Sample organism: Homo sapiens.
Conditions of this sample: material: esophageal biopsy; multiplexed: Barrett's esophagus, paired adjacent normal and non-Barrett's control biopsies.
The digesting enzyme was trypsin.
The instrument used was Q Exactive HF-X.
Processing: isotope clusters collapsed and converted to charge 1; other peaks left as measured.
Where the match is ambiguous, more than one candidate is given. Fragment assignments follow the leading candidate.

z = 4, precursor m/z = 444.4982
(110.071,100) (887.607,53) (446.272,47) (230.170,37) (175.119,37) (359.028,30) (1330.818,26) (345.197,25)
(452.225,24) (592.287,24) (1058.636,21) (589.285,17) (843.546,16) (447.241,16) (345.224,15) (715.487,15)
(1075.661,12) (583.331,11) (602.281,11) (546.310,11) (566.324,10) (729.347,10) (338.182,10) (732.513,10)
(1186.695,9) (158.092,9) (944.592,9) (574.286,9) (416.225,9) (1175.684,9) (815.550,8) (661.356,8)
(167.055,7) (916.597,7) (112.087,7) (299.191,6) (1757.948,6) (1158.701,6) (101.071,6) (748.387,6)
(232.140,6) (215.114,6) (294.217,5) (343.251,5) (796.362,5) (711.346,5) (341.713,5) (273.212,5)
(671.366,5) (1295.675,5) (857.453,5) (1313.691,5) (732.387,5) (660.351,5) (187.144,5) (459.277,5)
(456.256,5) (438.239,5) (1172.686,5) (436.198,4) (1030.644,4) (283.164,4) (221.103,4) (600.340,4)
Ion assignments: 175.119 [y(1)] | 338.182 [y(2)] | 452.225 [y(3)] | 589.285 [y(4)] | 294.217 [b(1)^2] | 715.487 [b(2)] | 843.546 [b(3)] | 944.592 [b(4)] | 1058.636 [b(5)] | 1186.695 [b(6)] | 158.092 [y(1)-17] | 815.550 [a(3)] | 916.597 [a(4)] | 1030.644 [a(5)] | 1158.701 [a(6)] | 101.071 [imm(Q)] | 110.071 [imm(H)] | 112.087 [imm(R-17)] | 230.170 [whole tag]
Suggested sequence: [TMT6plex]-K[TMT6plex]QQTNQHNYR
Conf.: 99%
Protein's organism: Homo sapiens